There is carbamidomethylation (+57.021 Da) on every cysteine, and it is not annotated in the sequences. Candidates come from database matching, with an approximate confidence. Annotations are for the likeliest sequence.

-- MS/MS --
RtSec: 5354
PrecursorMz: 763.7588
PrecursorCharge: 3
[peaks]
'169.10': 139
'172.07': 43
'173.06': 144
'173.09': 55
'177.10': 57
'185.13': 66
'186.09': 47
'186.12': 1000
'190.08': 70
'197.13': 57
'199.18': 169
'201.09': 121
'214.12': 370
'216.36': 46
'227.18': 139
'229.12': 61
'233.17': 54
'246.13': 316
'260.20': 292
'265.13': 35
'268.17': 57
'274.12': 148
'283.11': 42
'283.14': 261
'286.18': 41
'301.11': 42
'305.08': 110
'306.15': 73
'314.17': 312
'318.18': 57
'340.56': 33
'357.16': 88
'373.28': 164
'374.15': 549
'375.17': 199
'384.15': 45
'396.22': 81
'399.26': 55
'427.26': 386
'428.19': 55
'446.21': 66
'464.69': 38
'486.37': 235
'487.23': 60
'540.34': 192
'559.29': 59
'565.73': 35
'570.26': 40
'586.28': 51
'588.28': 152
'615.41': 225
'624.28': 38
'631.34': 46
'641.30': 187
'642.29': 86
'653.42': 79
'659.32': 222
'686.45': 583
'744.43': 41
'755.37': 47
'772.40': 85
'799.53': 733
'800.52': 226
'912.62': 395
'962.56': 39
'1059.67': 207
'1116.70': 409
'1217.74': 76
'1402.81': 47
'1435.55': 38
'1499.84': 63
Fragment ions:
- y2 +LK, 260.20
- y3 +L, 373.28
- y4 +L, 486.37
- y5 +E, 615.41
- y6 +A, 686.45
- y7 +I, 799.53
- y8 +L, 912.62
- y9 +F, 1059.67
- y10 +G, 1116.70
- y11 +T, 1217.74
- y13 +GQ, 1402.81
- b2 +NV, 214.12
- b3 +C, 374.15
- b4 +I, 487.23
- b5 +T, 588.28
- b6 +A, 659.32
- b7 +I, 772.40
- y14-H2O, 1499.84
- b5-H2O, 570.26
- b6-H2O, 641.30
- b6-NH3, 642.29
- b7-NH3, 755.37
- a2, 186.12
- int. DG, 173.06
- int. TA, 173.09
- int. AI, 185.13
- int. GQ, 186.09
- int. LI-CO, 199.18
- int. AE, 201.09
- int. LI, 227.18
- int. ID, 229.12
- int. CI-CO, 246.13
- int. ITA-H2O, 268.17
- int. CI, 274.12
- int. ITA, 286.18
- int. DGQ, 301.11
- int. TGF, 306.15
- int. IAE, 314.17
- int. GFL, 318.18
- int. ITAI, 399.26
- int. LIAE, 427.26
- int. CITA, 446.21
Sequence: NVCITAIDGQTGFLIAELLLK
How sure: near certain
Alternatives: -
Modified residues: only the fixed ones; Formula: C103H173N25O31S; Monoisotopic mass: 2288.2450 Da; Intensity explained: 79%; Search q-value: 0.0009; Source protein: NmrA-like domain-containing protein (SMACR_07352, A0A8S8ZP32); Location: 4-24; Organism: Sordaria macrospora; Neutral mass: 2288.255 Da; Residues whose order the peaks leave open: N1-V2, G9-Q10, L20-K21

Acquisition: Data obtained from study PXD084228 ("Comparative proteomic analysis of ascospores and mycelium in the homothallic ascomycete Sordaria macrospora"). The biological source of the sample is Sordaria macrospora. Experimental condition: genotype: wild type; medium: SWG medium. Protein cleavage by trypsin. Setup: Q Exactive HF, HCD.